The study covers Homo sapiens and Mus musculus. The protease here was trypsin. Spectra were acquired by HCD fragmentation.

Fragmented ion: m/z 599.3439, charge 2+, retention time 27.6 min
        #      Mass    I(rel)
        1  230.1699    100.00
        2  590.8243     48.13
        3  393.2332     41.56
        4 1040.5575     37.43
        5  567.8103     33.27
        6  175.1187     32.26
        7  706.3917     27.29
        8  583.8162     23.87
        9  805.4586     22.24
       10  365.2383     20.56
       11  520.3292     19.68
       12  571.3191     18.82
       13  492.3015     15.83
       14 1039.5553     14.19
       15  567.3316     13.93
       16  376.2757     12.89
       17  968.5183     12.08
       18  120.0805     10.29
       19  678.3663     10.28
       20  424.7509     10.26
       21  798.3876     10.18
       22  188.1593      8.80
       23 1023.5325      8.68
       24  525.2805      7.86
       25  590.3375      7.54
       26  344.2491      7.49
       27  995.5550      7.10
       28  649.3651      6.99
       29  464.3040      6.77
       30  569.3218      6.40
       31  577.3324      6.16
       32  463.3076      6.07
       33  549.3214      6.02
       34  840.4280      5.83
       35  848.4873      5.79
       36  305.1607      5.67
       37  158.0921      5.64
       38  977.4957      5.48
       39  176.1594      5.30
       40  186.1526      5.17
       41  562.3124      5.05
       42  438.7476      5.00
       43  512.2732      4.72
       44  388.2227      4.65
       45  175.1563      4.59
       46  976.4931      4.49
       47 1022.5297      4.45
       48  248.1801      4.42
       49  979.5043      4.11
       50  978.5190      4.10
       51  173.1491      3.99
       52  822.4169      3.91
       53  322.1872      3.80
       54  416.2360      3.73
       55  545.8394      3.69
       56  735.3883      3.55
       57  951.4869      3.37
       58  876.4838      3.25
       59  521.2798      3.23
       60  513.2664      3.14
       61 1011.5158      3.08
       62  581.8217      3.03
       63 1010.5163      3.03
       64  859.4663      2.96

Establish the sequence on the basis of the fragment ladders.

Converting the precursor at m/z 599.3439 (2+) to neutral mass gives 1196.673 Da.

Take water plus a proton (19.018) as the start and read the y series from the C-terminus:
y1 376.2757: +357.2579 = K(+229.16)
y2 463.3076: +87.0319 = S
y3 520.3292: +57.0216 = G
y4 649.3651: +129.0359 = E
y5 706.3917: +57.0266 = G
y6 805.4586: +99.0669 = V
Between the last y ion and the whole peptide (MH+): 392.22 = Y with the terminal +229.16

The b series is read from the N-terminus and starts from a proton (1.007):
b1 393.2332: +392.2259 = Y with the terminal +229.16
b2 492.3015: +99.0683 = V
b3 549.3214: +57.0199 = G
b4 678.3663: +129.0449 = E
b5 735.3883: +57.0220 = G
b6 822.4169: +87.0286 = S
The gap from the last b ion to the whole peptide (MH+, less water) is 357.25, which corresponds to K(+229.16)

The peptide comes out as (tmt)-YVGEGSK(tmt), calculated mass 1196.681 Da.

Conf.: probable, 90%
Fragment ions: intact tag 230.1699, a1 365.2383, y1 376.2757, b1 393.2332, y2 463.3076, a2 464.3040, b2 492.3015, y3 520.3292, b3 549.3214, parent-18^2 590.3375, y4 649.3651, b4 678.3663, y5 706.3917, b5 735.3883, y6 805.4586, b6 822.4169